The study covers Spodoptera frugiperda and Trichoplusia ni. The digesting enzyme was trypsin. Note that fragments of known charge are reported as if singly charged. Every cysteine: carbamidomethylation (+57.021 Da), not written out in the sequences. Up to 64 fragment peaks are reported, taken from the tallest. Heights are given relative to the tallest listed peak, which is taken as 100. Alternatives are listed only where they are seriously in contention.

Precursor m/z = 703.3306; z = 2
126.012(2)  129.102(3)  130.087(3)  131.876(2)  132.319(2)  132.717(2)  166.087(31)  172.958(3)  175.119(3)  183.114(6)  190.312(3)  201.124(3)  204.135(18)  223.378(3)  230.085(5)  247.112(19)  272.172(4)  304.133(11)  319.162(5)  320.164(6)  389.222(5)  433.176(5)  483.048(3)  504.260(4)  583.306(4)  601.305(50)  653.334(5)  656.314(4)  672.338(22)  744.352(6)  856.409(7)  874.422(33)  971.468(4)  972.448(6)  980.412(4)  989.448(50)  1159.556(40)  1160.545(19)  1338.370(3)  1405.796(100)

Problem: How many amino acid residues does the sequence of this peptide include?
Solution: Length: 12 residues.

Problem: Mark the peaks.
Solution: y1 (175.119), y4 (504.260), y5 (601.305), y6 (672.338), y7 (874.422), y8 (989.448), y10 (1159.556), b2 (247.112), b3 (304.133), y5-H2O (583.306), y7-H2O (856.409), b2-CH4SO (183.114), int(M[Oxidation]GID) (433.176)

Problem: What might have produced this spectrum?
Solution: VM[Oxidation]GIDW[Oxidation]APNTNR
Probability correct: 90%